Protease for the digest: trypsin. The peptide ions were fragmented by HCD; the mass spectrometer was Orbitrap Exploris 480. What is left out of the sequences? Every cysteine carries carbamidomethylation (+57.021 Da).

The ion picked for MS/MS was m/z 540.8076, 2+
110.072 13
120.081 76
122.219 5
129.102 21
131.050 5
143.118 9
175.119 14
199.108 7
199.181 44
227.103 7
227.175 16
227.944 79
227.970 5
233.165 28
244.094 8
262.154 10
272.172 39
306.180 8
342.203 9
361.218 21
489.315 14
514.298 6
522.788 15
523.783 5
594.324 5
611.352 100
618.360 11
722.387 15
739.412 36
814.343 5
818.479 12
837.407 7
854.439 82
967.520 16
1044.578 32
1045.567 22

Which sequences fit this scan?
* ILDQPLEPR [99%]

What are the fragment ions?
175.119 y1, 272.172 y2, 514.298 y4, 611.352 y5, 306.180 y5²⁺, 739.412 y6, 854.439 y7, 967.520 y8, 227.175 b2, 342.203 b3, 594.324 y5-NH3, 722.387 y6-NH3, 837.407 y7-NH3, 199.181 a2, 199.108 internal EP-CO, 227.103 internal EP, 244.094 internal DQ

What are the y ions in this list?
y1, y2, y4, y5, y6, y7 and y8.

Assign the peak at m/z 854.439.
m/z 854.439 is y7: the last 7 residues (DQPLEPR), charge 1+.

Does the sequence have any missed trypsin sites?
No, none.